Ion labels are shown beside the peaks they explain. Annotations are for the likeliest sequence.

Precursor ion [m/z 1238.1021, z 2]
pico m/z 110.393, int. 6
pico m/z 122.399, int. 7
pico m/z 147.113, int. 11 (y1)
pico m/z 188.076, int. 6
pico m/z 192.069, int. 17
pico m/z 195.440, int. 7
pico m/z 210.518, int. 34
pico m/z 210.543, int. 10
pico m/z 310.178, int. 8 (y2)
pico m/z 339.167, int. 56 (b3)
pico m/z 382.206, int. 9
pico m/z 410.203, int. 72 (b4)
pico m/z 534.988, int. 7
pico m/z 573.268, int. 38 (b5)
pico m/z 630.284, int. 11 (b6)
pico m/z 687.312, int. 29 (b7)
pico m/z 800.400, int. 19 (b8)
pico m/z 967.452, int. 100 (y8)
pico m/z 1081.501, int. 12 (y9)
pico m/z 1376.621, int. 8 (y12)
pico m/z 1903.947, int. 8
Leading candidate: [Gln->pyro-Glu]-QLNAYGGIVVTASHNPPEYNGYK
Confidence in the match: very high
Formula: C112H163N29O35
Calculated mass: 2474.1866 Da
Precursor error: +1.2 ppm
Share of listed intensity explained: 77%
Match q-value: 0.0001
Source protein: Phosphoglucomutase (pgcA, P18159)
Location: 134-156

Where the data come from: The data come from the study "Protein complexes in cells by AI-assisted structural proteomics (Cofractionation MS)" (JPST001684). The sample material stems from Bacillus subtilis subsp. subtilis str. 168. Sample details: strain: 168. The protease used was trypsin. The spectra were recorded on Q Exactive.